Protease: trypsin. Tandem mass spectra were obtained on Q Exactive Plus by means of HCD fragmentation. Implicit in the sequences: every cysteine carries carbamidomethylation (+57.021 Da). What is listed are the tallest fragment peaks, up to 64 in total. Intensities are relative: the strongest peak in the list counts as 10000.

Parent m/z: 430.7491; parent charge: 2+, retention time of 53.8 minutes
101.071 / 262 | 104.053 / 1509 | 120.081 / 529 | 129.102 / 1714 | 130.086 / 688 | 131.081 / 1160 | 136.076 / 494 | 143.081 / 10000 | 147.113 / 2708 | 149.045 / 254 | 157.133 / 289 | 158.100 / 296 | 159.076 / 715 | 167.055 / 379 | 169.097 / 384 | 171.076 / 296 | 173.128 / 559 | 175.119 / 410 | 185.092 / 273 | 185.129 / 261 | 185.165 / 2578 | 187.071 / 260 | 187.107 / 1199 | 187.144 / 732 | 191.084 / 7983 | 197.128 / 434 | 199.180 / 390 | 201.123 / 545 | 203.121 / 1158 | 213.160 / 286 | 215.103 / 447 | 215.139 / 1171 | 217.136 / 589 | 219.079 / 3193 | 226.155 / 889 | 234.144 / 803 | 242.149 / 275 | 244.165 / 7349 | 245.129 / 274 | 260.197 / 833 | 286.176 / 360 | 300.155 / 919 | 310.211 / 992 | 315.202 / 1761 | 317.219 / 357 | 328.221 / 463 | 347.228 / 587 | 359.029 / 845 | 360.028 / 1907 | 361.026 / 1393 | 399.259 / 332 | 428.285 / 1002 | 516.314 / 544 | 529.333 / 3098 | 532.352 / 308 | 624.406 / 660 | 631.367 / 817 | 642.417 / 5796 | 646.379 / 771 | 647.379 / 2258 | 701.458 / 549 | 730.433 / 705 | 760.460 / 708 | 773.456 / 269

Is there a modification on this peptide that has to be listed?
None to report.

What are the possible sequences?
SMLTLAPK [99%]

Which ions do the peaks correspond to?
104.053 is M immonium, 129.102 is y1-H2O, 130.086 is y1-NH3, 147.113 is y1, 157.133 is internal-LA-CO, 169.097 is internal-AP, 185.129 is internal-LA, 187.144 is internal-LT-CO, 191.084 is a2, 197.128 is internal-LT-H2O, 215.139 is internal-LT, 217.136 is internal-ML-CO, 219.079 is b2, 226.155 is y2-H2O, 244.165 is y2, 245.129 is internal-ML, 286.176 is internal-TLA, 310.211 is internal-LTL-H2O, 315.202 is y3, 328.221 is internal-LTL, 399.259 is internal-LTLA, 428.285 is y4, 529.333 is y5, 624.406 is y6-H2O, 642.417 is y6, 773.456 is y7

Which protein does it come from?
Protein kinase domain-containing protein (AXG93_4751s1060, A0A176VFW1), residues 435 to 442.

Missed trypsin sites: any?
No missed sites.